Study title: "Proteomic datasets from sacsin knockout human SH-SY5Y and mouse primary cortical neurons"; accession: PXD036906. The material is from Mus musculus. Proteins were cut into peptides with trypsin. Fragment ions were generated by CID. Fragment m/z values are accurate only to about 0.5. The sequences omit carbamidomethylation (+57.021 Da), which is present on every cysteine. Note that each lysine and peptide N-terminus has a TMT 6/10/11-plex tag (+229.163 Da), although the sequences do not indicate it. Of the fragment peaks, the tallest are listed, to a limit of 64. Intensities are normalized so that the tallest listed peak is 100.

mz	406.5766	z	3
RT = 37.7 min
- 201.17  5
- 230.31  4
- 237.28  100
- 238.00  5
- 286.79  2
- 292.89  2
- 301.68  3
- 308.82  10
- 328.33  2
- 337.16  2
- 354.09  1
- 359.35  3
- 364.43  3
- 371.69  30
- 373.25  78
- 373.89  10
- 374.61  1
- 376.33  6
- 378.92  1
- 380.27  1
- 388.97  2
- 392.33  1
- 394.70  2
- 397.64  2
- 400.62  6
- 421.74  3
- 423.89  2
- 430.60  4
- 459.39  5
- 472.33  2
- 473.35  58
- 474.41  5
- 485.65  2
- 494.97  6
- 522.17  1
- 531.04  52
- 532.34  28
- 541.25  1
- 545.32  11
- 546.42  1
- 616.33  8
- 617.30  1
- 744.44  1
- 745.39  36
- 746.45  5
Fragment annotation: y2++ at 237.28; b5++ at 373.25; y5++ at 373.89; y1 at 376.33; b2 at 472.33; y2 at 473.35; y2 iso1 at 474.41; b5 at 745.39
Peptide matches:
- ELESGPK	0.80
- SVEAEPK	0.10
Precursor neutral mass: 1216.708 Da